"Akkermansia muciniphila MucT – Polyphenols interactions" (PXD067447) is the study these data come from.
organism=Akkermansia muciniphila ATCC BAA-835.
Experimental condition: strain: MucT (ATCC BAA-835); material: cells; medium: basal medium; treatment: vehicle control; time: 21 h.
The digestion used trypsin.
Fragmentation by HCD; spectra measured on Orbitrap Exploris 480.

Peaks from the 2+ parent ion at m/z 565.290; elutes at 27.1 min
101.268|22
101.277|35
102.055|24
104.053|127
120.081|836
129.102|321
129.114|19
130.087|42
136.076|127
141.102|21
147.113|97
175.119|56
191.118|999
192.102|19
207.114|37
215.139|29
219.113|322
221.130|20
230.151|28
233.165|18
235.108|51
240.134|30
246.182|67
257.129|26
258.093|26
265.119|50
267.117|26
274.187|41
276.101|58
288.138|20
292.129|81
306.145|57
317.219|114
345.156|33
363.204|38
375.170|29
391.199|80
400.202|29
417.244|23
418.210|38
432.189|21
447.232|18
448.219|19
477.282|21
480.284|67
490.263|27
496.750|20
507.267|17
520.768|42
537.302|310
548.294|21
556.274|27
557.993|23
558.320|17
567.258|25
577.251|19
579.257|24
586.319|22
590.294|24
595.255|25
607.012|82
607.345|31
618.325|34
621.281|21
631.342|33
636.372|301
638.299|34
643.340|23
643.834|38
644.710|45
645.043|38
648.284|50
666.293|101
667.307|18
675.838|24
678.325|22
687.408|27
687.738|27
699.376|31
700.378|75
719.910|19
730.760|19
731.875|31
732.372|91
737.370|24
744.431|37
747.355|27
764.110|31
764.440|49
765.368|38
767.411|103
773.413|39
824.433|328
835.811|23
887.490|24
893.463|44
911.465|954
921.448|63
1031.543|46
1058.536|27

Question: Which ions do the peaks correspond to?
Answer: {"104.053": "Imm-M", "120.081": "Imm-F", "129.102": "y1-H2O", "130.087": "y1-NH3", "136.076": "Imm-Y", "147.113": "y1", "191.118": "a2", "207.114": "FS-CO internal", "219.113": "b2", "235.108": "FS internal", "246.182": "y2", "258.093": "SGM-H2O internal", "276.101": "SGM internal", "288.138": "GMV internal", "292.129": "FSG internal", "306.145": "b3", "317.219": "y3", "345.156": "b4-H2O", "375.170": "SGMV internal", "391.199": "VGYA internal", "447.232": "y9-H2O²⁺", "480.284": "y4", "520.768": "y10-H2O²⁺", "537.302": "y5", "636.372": "y6", "767.411": "y7", "824.433": "y8", "893.463": "y9-H2O", "911.465": "y9", "1058.536": "y10"}

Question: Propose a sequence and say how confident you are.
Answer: {"AFSGMVGYAVK": "99%"}

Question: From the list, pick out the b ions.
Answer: b2 and b3.

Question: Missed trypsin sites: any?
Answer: Zero missed sites.